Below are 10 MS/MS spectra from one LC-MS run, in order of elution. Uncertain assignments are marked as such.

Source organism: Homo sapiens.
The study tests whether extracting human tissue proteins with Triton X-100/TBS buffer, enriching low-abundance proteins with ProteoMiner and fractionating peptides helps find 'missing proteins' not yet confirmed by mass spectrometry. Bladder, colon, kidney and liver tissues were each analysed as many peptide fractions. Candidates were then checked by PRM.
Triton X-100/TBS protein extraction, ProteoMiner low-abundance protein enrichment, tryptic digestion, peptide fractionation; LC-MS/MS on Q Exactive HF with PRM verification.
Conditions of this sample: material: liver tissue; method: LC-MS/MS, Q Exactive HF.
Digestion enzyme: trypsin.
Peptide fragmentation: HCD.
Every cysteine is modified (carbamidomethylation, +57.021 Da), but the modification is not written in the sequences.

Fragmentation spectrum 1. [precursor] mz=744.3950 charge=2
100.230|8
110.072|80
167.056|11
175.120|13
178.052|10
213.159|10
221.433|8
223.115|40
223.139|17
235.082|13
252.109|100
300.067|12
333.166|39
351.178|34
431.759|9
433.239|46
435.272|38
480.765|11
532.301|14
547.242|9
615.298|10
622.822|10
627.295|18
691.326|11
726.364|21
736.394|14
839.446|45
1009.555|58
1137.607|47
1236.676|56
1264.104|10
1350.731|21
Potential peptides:
1. HNVQGIIVSNHGGR (confidence 99%)
Protein match: 2-Hydroxyacid oxidase 2 (HAO2, Q9NYQ3)
Marked peaks:
100.230|8 n/a
110.072|80 H immonium
167.056|11 n/a
175.120|13 y1
178.052|10 n/a
213.159|10 internal IV
221.433|8 n/a
223.115|40 n/a
223.139|17 n/a
235.082|13 b2-NH3
252.109|100 b2
300.067|12 n/a
333.166|39 b3-H2O
351.178|34 b3
431.759|9 n/a
433.239|46 n/a
435.272|38 n/a
480.765|11 n/a
532.301|14 n/a
547.242|9 n/a
615.298|10 n/a
622.822|10 n/a
627.295|18 y6
691.326|11 n/a
726.364|21 y7
736.394|14 n/a
839.446|45 y8
1009.555|58 y10
1137.607|47 y11
1236.676|56 y12
1264.104|10 n/a
1350.731|21 y13

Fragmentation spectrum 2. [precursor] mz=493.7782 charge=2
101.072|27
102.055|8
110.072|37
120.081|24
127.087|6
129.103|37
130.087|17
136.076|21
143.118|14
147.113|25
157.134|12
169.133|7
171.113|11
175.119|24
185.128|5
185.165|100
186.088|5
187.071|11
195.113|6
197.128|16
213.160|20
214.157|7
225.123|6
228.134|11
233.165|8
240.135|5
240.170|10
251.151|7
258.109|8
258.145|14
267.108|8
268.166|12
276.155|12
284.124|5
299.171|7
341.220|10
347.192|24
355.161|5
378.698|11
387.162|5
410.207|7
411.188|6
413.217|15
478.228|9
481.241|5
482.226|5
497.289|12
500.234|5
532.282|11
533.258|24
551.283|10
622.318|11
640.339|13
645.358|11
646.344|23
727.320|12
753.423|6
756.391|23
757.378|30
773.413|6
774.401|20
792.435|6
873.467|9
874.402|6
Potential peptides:
1. LVQLGQ(deam)AEK (confidence 99%)
Protein match: Ubiquinone biosynthesis protein COQ9, mitochondrial (COQ9, O75208)
Marked peaks:
101.072|27 Q immonium
102.055|8 E immonium
110.072|37 n/a
120.081|24 n/a
127.087|6 n/a
129.103|37 y1-H2O
130.087|17 y1-NH3
136.076|21 n/a
143.118|14 internal LG-CO
147.113|25 y1
157.134|12 n/a
169.133|7 n/a
171.113|11 internal LG
175.119|24 n/a
185.128|5 n/a
185.165|100 a2
186.088|5 n/a
187.071|11 internal GQ(deam)
195.113|6 n/a
197.128|16 n/a
213.160|20 b2
214.157|7 n/a
225.123|6 n/a
228.134|11 internal VQ
233.165|8 n/a
240.135|5 n/a
240.170|10 n/a
251.151|7 n/a
258.109|8 internal GQ(deam)A
258.145|14 y2-H2O
267.108|8 n/a
268.166|12 n/a
276.155|12 y2
284.124|5 n/a
299.171|7 internal QLG
341.220|10 b3
347.192|24 y3
355.161|5 n/a
378.698|11 y7-H2O++
387.162|5 n/a
410.207|7 n/a
411.188|6 n/a
413.217|15 n/a
478.228|9 n/a
481.241|5 n/a
482.226|5 n/a
497.289|12 n/a
500.234|5 n/a
532.282|11 n/a
533.258|24 y5
551.283|10 n/a
622.318|11 n/a
640.339|13 n/a
645.358|11 n/a
646.344|23 y6
727.320|12 n/a
753.423|6 n/a
756.391|23 y7-H2O
757.378|30 y7-NH3
773.413|6 n/a
774.401|20 y7
792.435|6 n/a
873.467|9 y8
874.402|6 n/a

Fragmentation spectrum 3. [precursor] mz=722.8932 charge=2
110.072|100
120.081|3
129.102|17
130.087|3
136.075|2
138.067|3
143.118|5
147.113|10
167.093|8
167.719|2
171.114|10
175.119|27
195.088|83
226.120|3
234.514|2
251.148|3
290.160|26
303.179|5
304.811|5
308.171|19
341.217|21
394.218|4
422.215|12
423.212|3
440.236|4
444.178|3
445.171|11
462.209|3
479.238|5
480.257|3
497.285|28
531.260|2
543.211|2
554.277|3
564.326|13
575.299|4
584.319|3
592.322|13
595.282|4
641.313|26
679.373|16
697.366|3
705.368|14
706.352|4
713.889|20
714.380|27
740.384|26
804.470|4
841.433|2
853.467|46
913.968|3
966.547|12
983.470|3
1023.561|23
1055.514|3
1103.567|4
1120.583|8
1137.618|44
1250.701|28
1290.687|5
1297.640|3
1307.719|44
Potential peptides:
1. HGLNGILVSNHGAR (confidence 99%)
Protein match: 2-Hydroxyacid oxidase 1 (HAO1, Q9UJM8)
Marked peaks:
110.072|100 H immonium
120.081|3 n/a
129.102|17 n/a
130.087|3 n/a
136.075|2 n/a
138.067|3 n/a
143.118|5 internal GL-CO
147.113|10 n/a
167.093|8 a2
167.719|2 n/a
171.114|10 internal GL
175.119|27 y1
195.088|83 b2
226.120|3 n/a
234.514|2 n/a
251.148|3 n/a
290.160|26 b3-H2O
303.179|5 y3
304.811|5 n/a
308.171|19 b3
341.217|21 n/a
394.218|4 a4
422.215|12 b4
423.212|3 y4-NH3
440.236|4 y4
444.178|3 n/a
445.171|11 n/a
462.209|3 b5-NH3
479.238|5 b5
480.257|3 n/a
497.285|28 n/a
531.260|2 n/a
543.211|2 n/a
554.277|3 y5
564.326|13 a6
575.299|4 b6-NH3
584.319|3 n/a
592.322|13 b6
595.282|4 n/a
641.313|26 y6
679.373|16 n/a
697.366|3 n/a
705.368|14 n/a
706.352|4 n/a
713.889|20 p-H2O++
714.380|27 p-NH3++
740.384|26 y7
804.470|4 b8
841.433|2 n/a
853.467|46 y8
913.968|3 n/a
966.547|12 y9
983.470|3 n/a
1023.561|23 y10
1055.514|3 n/a
1103.567|4 n/a
1120.583|8 y11-NH3
1137.618|44 y11
1250.701|28 y12
1290.687|5 y13-NH3
1297.640|3 n/a
1307.719|44 y13

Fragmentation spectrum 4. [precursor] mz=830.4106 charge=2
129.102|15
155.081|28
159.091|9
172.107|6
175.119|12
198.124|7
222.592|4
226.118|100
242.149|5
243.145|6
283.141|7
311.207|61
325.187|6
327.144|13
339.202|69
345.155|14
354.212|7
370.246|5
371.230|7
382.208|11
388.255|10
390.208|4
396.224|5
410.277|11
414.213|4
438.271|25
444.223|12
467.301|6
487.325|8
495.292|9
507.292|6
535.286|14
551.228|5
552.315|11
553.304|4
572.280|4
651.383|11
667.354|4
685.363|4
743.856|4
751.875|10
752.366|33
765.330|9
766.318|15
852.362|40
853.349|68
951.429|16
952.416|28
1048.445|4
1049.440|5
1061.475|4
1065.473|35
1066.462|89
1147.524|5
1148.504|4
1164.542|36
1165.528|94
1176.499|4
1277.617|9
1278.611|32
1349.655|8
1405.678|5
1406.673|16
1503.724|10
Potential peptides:
1. GVPGAIVNVSSQ(deam)CSQR (confidence 40%)
2. GVPGAIVNVSSQCSQ(deam)R (confidence 30%)
3. GVPGAIVN(deam)VSSQCSQR (confidence 25%)
Same sequence; the site is what is uncertain.
Protein match: L-xylulose reductase (DCXR, Q7Z4W1)
Marked peaks under the best match:
129.102|15 a2
155.081|28 internal PG
159.091|9 n/a
172.107|6 n/a
175.119|12 y1
198.124|7 n/a
222.592|4 n/a
226.118|100 internal PGA
242.149|5 internal GAI
243.145|6 n/a
283.141|7 n/a
311.207|61 n/a
325.187|6 internal VPGA
327.144|13 n/a
339.202|69 internal PGAI
345.155|14 n/a
354.212|7 a5
370.246|5 n/a
371.230|7 n/a
382.208|11 b5
388.255|10 n/a
390.208|4 y3
396.224|5 n/a
410.277|11 n/a
414.213|4 n/a
438.271|25 internal PGAIV
444.223|12 n/a
467.301|6 a6
487.325|8 n/a
495.292|9 b6
507.292|6 n/a
535.286|14 n/a
551.228|5 n/a
552.315|11 internal PGAIVN
553.304|4 n/a
572.280|4 n/a
651.383|11 n/a
667.354|4 n/a
685.363|4 n/a
743.856|4 y14-NH3++
751.875|10 n/a
752.366|33 y14++
765.330|9 n/a
766.318|15 y6
852.362|40 n/a
853.349|68 y7
951.429|16 n/a
952.416|28 y8
1048.445|4 y9-H2O
1049.440|5 y9-NH3
1061.475|4 n/a
1065.473|35 n/a
1066.462|89 y9
1147.524|5 y10-H2O
1148.504|4 y10-NH3
1164.542|36 n/a
1165.528|94 y10
1176.499|4 n/a
1277.617|9 n/a
1278.611|32 y11
1349.655|8 y12
1405.678|5 n/a
1406.673|16 y13
1503.724|10 y14

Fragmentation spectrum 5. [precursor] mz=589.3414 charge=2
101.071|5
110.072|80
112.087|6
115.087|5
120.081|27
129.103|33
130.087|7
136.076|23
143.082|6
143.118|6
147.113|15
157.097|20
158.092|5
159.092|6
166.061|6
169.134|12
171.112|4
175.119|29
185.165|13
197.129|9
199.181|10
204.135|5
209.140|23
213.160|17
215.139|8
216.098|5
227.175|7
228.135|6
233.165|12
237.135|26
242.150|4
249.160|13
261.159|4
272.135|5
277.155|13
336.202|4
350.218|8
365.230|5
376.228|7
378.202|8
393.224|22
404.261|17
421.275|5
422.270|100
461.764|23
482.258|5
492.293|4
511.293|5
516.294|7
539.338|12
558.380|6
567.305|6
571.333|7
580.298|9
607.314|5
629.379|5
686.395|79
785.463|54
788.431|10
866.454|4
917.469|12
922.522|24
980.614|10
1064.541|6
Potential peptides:
1. (carb)-IVHVGLVQNR (confidence 99%)
Protein match: Beta-ureidopropionase (UPB1, Q9UBR1)
Marked peaks:
101.071|5 Q immonium
110.072|80 H immonium
112.087|6 R-NH3 immonium
115.087|5 n/a
120.081|27 n/a
129.103|33 a1
130.087|7 n/a
136.076|23 n/a
143.082|6 n/a
143.118|6 internal GL-CO
147.113|15 n/a
157.097|20 b1
158.092|5 y1-NH3
159.092|6 n/a
166.061|6 n/a
169.134|12 n/a
171.112|4 internal GL
175.119|29 y1
185.165|13 internal LV-CO
197.129|9 n/a
199.181|10 n/a
204.135|5 n/a
209.140|23 internal VH-CO
213.160|17 internal LV
215.139|8 n/a
216.098|5 n/a
227.175|7 n/a
228.135|6 internal VQ
233.165|12 n/a
237.135|26 internal VH
242.150|4 n/a
249.160|13 n/a
261.159|4 n/a
272.135|5 y2-NH3
277.155|13 n/a
336.202|4 internal VHV
350.218|8 n/a
365.230|5 a3
376.228|7 n/a
378.202|8 n/a
393.224|22 b3
404.261|17 n/a
421.275|5 n/a
422.270|100 n/a
461.764|23 y8++
482.258|5 n/a
492.293|4 b4
511.293|5 n/a
516.294|7 y4
539.338|12 n/a
558.380|6 n/a
567.305|6 n/a
571.333|7 n/a
580.298|9 n/a
607.314|5 n/a
629.379|5 y5
686.395|79 y6
785.463|54 y7
788.431|10 n/a
866.454|4 n/a
917.469|12 n/a
922.522|24 y8
980.614|10 n/a
1064.541|6 n/a

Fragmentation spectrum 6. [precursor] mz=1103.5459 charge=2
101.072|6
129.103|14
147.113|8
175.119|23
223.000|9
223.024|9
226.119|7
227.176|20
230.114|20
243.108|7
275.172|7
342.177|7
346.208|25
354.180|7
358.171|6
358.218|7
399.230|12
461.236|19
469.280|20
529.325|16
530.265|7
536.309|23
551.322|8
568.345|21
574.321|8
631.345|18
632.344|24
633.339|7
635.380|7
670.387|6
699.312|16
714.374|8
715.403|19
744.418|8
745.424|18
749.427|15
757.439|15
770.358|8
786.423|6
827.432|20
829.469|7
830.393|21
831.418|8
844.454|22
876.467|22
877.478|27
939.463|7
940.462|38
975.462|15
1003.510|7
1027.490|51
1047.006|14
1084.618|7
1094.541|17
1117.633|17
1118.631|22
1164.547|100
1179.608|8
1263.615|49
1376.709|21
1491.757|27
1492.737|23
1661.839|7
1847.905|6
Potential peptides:
1. ISGASEK(ac)DIVHSGLAYTMER (confidence 98%)
Protein match: Glutamate dehydrogenase 1, mitochondrial (GLUD1, P00367)
Marked peaks:
101.072|6 n/a
129.103|14 n/a
147.113|8 n/a
175.119|23 y1
223.000|9 n/a
223.024|9 n/a
226.119|7 n/a
227.176|20 n/a
230.114|20 n/a
243.108|7 n/a
275.172|7 n/a
342.177|7 n/a
346.208|25 n/a
354.180|7 n/a
358.171|6 n/a
358.218|7 n/a
399.230|12 n/a
461.236|19 n/a
469.280|20 n/a
529.325|16 n/a
530.265|7 n/a
536.309|23 n/a
551.322|8 n/a
568.345|21 n/a
574.321|8 n/a
631.345|18 n/a
632.344|24 n/a
633.339|7 n/a
635.380|7 n/a
670.387|6 n/a
699.312|16 y5
714.374|8 n/a
715.403|19 n/a
744.418|8 n/a
745.424|18 n/a
749.427|15 n/a
757.439|15 n/a
770.358|8 y6
786.423|6 n/a
827.432|20 n/a
829.469|7 n/a
830.393|21 b8
831.418|8 y14++
844.454|22 n/a
876.467|22 n/a
877.478|27 n/a
939.463|7 y16++
940.462|38 y8
975.462|15 n/a
1003.510|7 n/a
1027.490|51 y9
1047.006|14 y19++
1084.618|7 n/a
1094.541|17 p-H2O++
1117.633|17 n/a
1118.631|22 n/a
1164.547|100 y10
1179.608|8 b11
1263.615|49 y11
1376.709|21 y12
1491.757|27 n/a
1492.737|23 n/a
1661.839|7 y14
1847.905|6 n/a

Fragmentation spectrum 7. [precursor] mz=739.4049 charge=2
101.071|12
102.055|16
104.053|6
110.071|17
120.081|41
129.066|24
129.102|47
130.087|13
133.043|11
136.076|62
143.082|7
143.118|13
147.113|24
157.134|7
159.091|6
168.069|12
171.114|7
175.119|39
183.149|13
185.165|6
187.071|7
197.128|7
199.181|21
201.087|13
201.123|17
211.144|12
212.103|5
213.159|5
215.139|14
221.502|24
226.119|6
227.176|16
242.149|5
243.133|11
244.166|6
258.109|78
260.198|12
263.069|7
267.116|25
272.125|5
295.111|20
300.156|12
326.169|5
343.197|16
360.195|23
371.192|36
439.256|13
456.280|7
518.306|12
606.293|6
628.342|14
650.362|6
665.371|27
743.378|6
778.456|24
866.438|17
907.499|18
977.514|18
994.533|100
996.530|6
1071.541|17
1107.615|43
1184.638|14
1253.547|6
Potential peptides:
1. AGQ(deam)LLSELFTNRK (confidence 80%)
2. AGQ(deam)LISELFTNRK (confidence 15%)
The I/L forms fit the peaks equally well.
Marked peaks under the best match:
101.071|12 a2
102.055|16 E immonium
104.053|6 n/a
110.071|17 n/a
120.081|41 F immonium
129.066|24 b2
129.102|47 y1-H2O
130.087|13 y1-NH3
133.043|11 n/a
136.076|62 n/a
143.082|7 n/a
143.118|13 n/a
147.113|24 y1
157.134|7 n/a
159.091|6 n/a
168.069|12 n/a
171.114|7 n/a
175.119|39 n/a
183.149|13 n/a
185.165|6 n/a
187.071|7 internal GQ(deam)
197.128|7 n/a
199.181|21 internal LL-CO
201.087|13 n/a
201.123|17 internal LS
211.144|12 n/a
212.103|5 n/a
213.159|5 n/a
215.139|14 internal Q(deam)L-CO
221.502|24 n/a
226.119|6 n/a
227.176|16 internal LL
242.149|5 n/a
243.133|11 internal Q(deam)L
244.166|6 n/a
258.109|78 b3
260.198|12 n/a
263.069|7 n/a
267.116|25 n/a
272.125|5 n/a
295.111|20 n/a
300.156|12 internal GQ(deam)L
326.169|5 n/a
343.197|16 a4
360.195|23 n/a
371.192|36 b4
439.256|13 n/a
456.280|7 n/a
518.306|12 y4
606.293|6 n/a
628.342|14 n/a
650.362|6 n/a
665.371|27 y5
743.378|6 n/a
778.456|24 y6
866.438|17 n/a
907.499|18 y7
977.514|18 y8-NH3
994.533|100 y8
996.530|6 n/a
1071.541|17 n/a
1107.615|43 y9
1184.638|14 n/a
1253.547|6 n/a

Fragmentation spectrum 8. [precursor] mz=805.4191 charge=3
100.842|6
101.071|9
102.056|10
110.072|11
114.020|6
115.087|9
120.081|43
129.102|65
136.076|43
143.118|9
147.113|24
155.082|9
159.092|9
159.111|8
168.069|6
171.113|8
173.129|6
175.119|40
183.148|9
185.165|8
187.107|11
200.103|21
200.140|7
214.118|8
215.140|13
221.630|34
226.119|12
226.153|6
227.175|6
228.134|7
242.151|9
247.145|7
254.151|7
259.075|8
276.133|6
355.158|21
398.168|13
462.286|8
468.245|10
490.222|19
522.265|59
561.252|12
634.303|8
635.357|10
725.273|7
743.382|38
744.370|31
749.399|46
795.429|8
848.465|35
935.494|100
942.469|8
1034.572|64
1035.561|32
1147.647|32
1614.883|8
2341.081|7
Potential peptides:
1. CPN(deam)ADLKPQEILVSVNIPYSR (confidence 80%)
2. CPNADLKPQ(deam)EILVSVNIPYSR (confidence 5%)
Same sequence; the site is what is uncertain.
Protein match: Aldehyde oxidase (AOX1, Q06278)
Marked peaks under the best match:
100.842|6 n/a
101.071|9 Q immonium
102.056|10 E immonium
110.072|11 n/a
114.020|6 n/a
115.087|9 n/a
120.081|43 n/a
129.102|65 n/a
136.076|43 Y immonium
143.118|9 n/a
147.113|24 n/a
155.082|9 n/a
159.092|9 n/a
159.111|8 internal VS-CO
168.069|6 n/a
171.113|8 n/a
173.129|6 n/a
175.119|40 y1
183.148|9 n/a
185.165|8 n/a
187.107|11 internal VS
200.103|21 n/a
200.140|7 internal NI-CO
214.118|8 internal VN
215.140|13 n/a
221.630|34 n/a
226.119|12 internal PQ
226.153|6 internal KP
227.175|6 internal IL
228.134|7 internal NI
242.151|9 n/a
247.145|7 n/a
254.151|7 n/a
259.075|8 n/a
276.133|6 n/a
355.158|21 n/a
398.168|13 n/a
462.286|8 n/a
468.245|10 y8++
490.222|19 n/a
522.265|59 y4
561.252|12 n/a
634.303|8 b11++
635.357|10 y5
725.273|7 n/a
743.382|38 n/a
744.370|31 n/a
749.399|46 y6
795.429|8 n/a
848.465|35 y7
935.494|100 y8
942.469|8 n/a
1034.572|64 y9
1035.561|32 n/a
1147.647|32 y10
1614.883|8 y14
2341.081|7 n/a

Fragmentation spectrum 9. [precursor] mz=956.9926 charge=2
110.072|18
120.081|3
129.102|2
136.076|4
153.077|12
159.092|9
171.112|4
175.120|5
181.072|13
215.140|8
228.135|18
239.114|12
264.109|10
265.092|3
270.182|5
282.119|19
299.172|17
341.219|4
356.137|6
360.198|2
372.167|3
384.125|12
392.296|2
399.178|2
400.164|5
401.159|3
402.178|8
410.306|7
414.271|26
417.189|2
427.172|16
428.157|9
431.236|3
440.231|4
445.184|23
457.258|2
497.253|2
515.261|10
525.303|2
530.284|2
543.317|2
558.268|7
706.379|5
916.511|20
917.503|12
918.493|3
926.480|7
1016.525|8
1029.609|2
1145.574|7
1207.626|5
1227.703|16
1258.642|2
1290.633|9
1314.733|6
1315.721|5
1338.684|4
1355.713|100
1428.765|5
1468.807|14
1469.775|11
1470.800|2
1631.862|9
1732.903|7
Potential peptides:
1. (carb)-HTYLPLEVCNIVAGQR (confidence 99%)
Marked peaks:
110.072|18 H immonium
120.081|3 n/a
129.102|2 n/a
136.076|4 Y immonium
153.077|12 a1
159.092|9 n/a
171.112|4 internal VA
175.120|5 y1
181.072|13 b1
215.140|8 n/a
228.135|18 internal NI
239.114|12 n/a
264.109|10 b2-H2O
265.092|3 n/a
270.182|5 n/a
282.119|19 b2
299.172|17 n/a
341.219|4 internal IVAG
356.137|6 n/a
360.198|2 y3
372.167|3 n/a
384.125|12 n/a
392.296|2 n/a
399.178|2 n/a
400.164|5 n/a
401.159|3 n/a
402.178|8 n/a
410.306|7 n/a
414.271|26 n/a
417.189|2 a3
427.172|16 b3-H2O
428.157|9 n/a
431.236|3 y4
440.231|4 n/a
445.184|23 b3
457.258|2 n/a
497.253|2 n/a
515.261|10 n/a
525.303|2 n/a
530.284|2 n/a
543.317|2 n/a
558.268|7 b4
706.379|5 n/a
916.511|20 n/a
917.503|12 n/a
918.493|3 n/a
926.480|7 n/a
1016.525|8 y9
1029.609|2 n/a
1145.574|7 y10
1207.626|5 n/a
1227.703|16 n/a
1258.642|2 n/a
1290.633|9 n/a
1314.733|6 n/a
1315.721|5 n/a
1338.684|4 y12-NH3
1355.713|100 y12
1428.765|5 n/a
1468.807|14 y13
1469.775|11 n/a
1470.800|2 n/a
1631.862|9 y14
1732.903|7 y15

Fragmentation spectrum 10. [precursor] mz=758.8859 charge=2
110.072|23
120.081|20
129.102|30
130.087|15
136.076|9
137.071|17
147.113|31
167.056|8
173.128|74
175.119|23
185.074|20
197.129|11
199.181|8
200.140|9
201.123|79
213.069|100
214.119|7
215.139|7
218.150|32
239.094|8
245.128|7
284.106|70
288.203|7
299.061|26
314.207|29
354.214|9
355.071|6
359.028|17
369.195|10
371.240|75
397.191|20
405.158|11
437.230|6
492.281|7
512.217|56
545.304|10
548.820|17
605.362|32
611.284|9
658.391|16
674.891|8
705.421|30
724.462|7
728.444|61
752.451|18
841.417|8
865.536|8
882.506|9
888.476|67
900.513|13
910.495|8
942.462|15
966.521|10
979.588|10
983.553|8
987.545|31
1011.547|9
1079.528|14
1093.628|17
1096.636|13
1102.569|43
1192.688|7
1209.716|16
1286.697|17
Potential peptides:
1. (ac)-MGALDVCPFIPVR (confidence 99%)
Protein match: Formimidoyltransferase-cyclodeaminase (FTCD, O95954)
Marked peaks:
110.072|23 n/a
120.081|20 F immonium
129.102|30 n/a
130.087|15 n/a
136.076|9 n/a
137.071|17 n/a
147.113|31 n/a
167.056|8 n/a
173.128|74 n/a
175.119|23 y1
185.074|20 n/a
197.129|11 internal PV
199.181|8 n/a
200.140|9 n/a
201.123|79 n/a
213.069|100 b2-H2O
214.119|7 n/a
215.139|7 n/a
218.150|32 n/a
239.094|8 n/a
245.128|7 internal PF
284.106|70 b3-H2O
288.203|7 n/a
299.061|26 n/a
314.207|29 n/a
354.214|9 y3-NH3
355.071|6 n/a
359.028|17 n/a
369.195|10 n/a
371.240|75 y3
397.191|20 b4-H2O
405.158|11 internal CPF
437.230|6 n/a
492.281|7 n/a
512.217|56 b5-H2O
545.304|10 n/a
548.820|17 n/a
605.362|32 n/a
611.284|9 b6-H2O
658.391|16 n/a
674.891|8 n/a
705.421|30 n/a
724.462|7 n/a
728.444|61 y6
752.451|18 n/a
841.417|8 n/a
865.536|8 n/a
882.506|9 n/a
888.476|67 y7
900.513|13 n/a
910.495|8 n/a
942.462|15 n/a
966.521|10 n/a
979.588|10 n/a
983.553|8 n/a
987.545|31 y8
1011.547|9 n/a
1079.528|14 n/a
1093.628|17 n/a
1096.636|13 n/a
1102.569|43 y9
1192.688|7 n/a
1209.716|16 n/a
1286.697|17 y11